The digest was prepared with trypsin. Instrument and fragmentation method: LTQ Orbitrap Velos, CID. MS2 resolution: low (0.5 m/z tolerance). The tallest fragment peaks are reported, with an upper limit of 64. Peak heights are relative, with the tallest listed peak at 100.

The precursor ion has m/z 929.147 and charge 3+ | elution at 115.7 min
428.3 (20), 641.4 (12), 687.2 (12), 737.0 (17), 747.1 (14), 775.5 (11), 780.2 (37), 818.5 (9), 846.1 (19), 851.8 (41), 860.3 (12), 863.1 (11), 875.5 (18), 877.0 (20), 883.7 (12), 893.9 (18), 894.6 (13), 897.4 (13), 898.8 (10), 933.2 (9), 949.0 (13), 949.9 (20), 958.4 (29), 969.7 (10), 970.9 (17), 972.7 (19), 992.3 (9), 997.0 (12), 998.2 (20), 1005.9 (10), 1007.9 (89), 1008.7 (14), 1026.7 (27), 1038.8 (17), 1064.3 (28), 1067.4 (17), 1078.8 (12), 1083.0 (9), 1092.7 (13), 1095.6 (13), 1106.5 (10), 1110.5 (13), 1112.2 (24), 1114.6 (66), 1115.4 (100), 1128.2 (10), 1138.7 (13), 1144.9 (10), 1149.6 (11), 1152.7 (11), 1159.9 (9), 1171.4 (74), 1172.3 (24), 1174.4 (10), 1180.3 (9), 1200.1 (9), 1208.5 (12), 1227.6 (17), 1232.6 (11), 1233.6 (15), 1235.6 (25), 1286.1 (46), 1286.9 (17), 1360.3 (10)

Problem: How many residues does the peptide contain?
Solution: Peptide length = 24 residues.

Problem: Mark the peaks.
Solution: 428.3 (y3 +PRR), 780.2 (y13²⁺), 893.9 (y15²⁺ +ID), 958.4 (y16²⁺ +Q), 1007.9 (y17²⁺ +V), 1064.3 (y18²⁺ +L), 1114.6 (y19²⁺ +T), 1171.4 (y20²⁺ +L), 1286.1 (y22²⁺ +TQ), 1227.6 (b11), 1095.6 (b10-NH3), 641.4 (b6-H2O or y11²⁺)

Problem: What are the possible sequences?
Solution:
* TNTQLTLVQIDNYGPWTVTPDPRR (high)

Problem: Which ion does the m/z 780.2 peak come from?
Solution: m/z 780.2 = y13²⁺; the last 13 residues (NYGPWTVTPDPRR), charge 2+.

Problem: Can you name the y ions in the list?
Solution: y3, y13, y15, y16, y17, y18, y19, y20 and y22.

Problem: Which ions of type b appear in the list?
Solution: b11.

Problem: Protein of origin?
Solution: GTP cyclohydrolase III (gch3, A0A558GCS9), residues 2 to 25.